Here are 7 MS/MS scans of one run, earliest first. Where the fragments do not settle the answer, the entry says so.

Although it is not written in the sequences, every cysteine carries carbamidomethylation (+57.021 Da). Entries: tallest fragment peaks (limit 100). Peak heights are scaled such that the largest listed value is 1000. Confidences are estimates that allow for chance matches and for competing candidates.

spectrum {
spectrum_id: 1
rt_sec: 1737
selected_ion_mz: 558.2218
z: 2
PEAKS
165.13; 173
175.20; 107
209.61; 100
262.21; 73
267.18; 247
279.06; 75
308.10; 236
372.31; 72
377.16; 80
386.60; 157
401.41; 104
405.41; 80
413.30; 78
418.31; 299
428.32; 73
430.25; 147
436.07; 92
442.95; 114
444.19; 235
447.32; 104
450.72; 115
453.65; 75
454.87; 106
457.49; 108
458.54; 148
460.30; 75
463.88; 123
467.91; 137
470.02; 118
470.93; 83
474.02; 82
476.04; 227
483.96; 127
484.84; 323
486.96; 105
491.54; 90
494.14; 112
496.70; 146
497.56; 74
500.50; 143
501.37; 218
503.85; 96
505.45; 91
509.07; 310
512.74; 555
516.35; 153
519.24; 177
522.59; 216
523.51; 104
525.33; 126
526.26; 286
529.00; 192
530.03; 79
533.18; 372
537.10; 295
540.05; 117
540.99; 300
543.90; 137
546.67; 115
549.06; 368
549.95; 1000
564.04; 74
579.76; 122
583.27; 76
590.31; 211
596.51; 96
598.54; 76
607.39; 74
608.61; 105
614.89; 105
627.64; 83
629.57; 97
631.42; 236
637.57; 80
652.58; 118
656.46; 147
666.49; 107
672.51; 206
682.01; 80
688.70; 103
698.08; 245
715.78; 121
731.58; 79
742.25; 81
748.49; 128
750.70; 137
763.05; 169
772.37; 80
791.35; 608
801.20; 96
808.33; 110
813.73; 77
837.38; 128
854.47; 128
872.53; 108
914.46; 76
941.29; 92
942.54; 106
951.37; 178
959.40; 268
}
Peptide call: FCCDDRSR
Assignment confidence: 95%
Explained intensity: 16% | Neutral mass: 1114.429 Da
Fragment matches: 175.20 [y(1)], 262.21 [y(2)], 418.31 [y(3)], 533.18 [y(4)], 808.33 [y(6)], 484.84 [y(7)++], 308.10 [b(2)], 467.91 [b(3)], 583.27 [b(4)], 698.08 [b(5)], 941.29 [b(7)], 549.06 [parent-H2O++]

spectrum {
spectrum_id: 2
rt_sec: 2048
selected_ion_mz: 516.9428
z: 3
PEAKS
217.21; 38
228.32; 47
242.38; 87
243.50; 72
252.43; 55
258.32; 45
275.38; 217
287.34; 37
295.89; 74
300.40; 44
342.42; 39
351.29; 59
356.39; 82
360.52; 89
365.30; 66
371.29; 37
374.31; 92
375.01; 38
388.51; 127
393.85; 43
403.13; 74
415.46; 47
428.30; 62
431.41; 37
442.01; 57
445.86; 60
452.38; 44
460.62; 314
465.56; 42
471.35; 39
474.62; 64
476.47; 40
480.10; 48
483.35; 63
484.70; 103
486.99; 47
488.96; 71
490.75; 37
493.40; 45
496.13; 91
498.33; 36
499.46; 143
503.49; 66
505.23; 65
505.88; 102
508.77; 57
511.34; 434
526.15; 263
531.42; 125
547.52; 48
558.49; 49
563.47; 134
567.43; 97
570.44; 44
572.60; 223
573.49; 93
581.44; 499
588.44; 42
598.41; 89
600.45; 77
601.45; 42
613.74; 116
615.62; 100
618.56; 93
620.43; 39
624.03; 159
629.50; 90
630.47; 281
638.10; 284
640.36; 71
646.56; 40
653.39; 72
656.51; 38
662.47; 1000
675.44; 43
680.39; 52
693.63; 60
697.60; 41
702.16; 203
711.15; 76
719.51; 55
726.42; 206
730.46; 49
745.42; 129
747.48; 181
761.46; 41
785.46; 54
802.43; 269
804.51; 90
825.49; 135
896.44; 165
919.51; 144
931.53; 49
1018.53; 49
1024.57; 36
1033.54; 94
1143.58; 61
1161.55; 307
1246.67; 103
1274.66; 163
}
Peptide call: unknown
Neutral mass: 1547.807 Da

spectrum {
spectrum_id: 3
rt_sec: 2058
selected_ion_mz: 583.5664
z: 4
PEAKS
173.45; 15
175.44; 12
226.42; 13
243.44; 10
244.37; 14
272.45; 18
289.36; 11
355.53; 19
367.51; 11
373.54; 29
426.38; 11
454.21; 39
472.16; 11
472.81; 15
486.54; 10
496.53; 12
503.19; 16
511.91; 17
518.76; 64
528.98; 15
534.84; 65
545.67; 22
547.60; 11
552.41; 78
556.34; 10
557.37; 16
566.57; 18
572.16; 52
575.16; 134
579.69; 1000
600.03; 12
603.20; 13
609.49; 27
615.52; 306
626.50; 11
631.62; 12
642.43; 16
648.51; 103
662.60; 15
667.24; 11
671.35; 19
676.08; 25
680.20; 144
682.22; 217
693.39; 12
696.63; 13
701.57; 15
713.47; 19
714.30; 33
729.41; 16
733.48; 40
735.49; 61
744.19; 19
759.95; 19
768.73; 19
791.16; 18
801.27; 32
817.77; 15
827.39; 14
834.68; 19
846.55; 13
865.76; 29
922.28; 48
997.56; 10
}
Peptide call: none found
Neutral mass: 2330.236 Da

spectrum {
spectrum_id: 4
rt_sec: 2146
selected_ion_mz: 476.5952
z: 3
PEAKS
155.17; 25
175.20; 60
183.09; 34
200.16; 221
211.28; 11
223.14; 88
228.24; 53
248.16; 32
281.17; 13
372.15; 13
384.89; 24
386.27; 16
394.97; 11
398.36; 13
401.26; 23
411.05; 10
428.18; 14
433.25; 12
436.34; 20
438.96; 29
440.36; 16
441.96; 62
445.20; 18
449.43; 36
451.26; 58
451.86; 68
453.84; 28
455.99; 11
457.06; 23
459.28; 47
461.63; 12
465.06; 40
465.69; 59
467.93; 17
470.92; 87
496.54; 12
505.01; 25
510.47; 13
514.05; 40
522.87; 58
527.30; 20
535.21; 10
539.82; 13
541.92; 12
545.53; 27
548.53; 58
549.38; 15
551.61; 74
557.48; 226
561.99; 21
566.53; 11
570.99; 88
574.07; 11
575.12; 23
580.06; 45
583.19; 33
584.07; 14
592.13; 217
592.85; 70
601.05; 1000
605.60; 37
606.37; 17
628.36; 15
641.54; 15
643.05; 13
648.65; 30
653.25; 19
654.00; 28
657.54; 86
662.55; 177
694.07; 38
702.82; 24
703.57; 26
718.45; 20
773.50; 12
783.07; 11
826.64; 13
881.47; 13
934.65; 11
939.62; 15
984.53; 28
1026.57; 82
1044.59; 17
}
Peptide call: NLSSEEIARPRR
Assignment confidence: 99%
Explained intensity: 51% | Neutral mass: 1426.764 Da
Fragment matches: 175.20 [y(1)], 384.89 [y(6)++], 449.43 [y(7)++], 1026.57 [y(8)], 514.05 [y(8)++], 557.48 [y(9)++], 601.05 [y(10)++], 657.54 [y(11)++], 228.24 [b(2)], 592.13 [y(10)-H2O++], 200.16 [a(2)], 470.92 [parent-H2O+++]

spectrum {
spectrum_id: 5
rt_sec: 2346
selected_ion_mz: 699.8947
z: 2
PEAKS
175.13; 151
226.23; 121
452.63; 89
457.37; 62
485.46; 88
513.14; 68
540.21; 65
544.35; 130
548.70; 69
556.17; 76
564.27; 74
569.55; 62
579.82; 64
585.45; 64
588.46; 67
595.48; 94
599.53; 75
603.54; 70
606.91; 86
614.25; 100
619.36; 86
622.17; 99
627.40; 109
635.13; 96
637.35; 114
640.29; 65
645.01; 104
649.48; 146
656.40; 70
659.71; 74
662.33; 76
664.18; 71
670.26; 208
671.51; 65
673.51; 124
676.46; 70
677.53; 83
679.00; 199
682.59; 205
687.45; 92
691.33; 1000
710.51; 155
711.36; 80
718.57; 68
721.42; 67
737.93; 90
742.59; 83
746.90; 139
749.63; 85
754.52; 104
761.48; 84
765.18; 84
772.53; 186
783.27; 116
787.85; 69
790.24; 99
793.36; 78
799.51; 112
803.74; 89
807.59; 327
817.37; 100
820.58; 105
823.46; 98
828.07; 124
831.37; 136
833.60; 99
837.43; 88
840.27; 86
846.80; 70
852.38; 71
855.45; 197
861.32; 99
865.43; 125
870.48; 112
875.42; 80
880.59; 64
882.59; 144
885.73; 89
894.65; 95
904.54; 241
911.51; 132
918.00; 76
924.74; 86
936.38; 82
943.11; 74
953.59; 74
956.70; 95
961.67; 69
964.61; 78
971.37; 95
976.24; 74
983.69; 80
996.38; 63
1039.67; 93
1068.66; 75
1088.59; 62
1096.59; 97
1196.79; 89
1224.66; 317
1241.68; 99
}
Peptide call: (+42.01)-AASAKRVEQLQR
Assignment confidence: 70%
Neutral mass: 1397.775 Da
Fragment matches: 175.13 [y(1)], 544.35 [y(4)], 673.51 [y(5)], 772.53 [y(6)], 564.27 [y(9)++], 627.40 [b(6)], 855.45 [b(8)], 983.69 [b(9)], 1096.59 [b(10)], 1224.66 [b(11)], 656.40 [y(5)-NH3], 911.51 [y(7)-NH3], 837.43 [b(8)-H2O], 1068.66 [a(10)], 691.33 [parent-H2O++]

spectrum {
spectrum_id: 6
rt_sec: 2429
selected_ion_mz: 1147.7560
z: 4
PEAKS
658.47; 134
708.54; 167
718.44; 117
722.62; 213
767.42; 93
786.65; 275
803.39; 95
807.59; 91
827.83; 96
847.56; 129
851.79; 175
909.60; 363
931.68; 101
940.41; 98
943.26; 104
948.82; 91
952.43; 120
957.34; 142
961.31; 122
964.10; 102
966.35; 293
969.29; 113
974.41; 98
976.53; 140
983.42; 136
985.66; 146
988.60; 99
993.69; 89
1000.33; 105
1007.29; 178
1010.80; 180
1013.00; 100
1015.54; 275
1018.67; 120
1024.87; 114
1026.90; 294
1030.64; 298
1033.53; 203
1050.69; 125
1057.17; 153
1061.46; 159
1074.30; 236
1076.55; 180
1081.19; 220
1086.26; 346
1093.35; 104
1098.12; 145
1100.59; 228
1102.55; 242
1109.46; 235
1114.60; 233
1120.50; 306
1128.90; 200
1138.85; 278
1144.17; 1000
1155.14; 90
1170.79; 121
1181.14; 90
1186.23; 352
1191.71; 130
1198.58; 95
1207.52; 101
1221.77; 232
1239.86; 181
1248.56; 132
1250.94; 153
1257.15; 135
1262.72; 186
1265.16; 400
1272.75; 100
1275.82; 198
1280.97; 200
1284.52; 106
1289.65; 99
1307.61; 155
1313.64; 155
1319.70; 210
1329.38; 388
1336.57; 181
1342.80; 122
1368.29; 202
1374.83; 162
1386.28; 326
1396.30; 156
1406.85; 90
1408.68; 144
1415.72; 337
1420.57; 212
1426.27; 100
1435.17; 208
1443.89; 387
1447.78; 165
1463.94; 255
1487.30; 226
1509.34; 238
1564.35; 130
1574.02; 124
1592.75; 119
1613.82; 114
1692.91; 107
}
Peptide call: no peptide assigned
Neutral mass: 4586.995 Da

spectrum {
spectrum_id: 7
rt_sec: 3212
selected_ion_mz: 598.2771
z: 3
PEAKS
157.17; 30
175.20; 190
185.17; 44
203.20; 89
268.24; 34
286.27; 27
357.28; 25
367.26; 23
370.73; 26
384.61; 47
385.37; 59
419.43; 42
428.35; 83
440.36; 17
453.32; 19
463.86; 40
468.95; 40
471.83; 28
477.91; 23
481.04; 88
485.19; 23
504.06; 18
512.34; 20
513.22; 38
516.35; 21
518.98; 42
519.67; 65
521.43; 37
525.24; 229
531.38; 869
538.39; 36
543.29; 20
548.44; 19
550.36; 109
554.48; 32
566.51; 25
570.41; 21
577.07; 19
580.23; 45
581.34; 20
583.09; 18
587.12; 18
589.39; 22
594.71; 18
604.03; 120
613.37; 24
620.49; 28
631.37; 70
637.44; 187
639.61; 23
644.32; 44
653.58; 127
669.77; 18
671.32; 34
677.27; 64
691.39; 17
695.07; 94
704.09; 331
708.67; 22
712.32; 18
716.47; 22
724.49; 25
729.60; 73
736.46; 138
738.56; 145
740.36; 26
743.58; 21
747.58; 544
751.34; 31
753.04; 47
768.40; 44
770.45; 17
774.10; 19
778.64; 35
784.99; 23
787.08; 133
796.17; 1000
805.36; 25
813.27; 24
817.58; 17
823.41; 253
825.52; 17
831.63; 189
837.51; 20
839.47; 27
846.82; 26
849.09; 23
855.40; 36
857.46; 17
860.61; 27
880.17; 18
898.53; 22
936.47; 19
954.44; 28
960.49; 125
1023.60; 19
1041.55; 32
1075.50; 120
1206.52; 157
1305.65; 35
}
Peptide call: unassigned
Neutral mass: 1791.809 Da

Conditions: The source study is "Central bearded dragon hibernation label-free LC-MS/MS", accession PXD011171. The origin of the sample is Pogona vitticeps. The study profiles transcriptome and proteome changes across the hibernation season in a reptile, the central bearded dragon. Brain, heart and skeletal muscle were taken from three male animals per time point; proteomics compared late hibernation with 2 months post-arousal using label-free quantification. Cleavage enzyme: trypsin. Acquired on Orbitrap Fusion Lumos. Expect fragment mass errors of up to 0.5 m/z.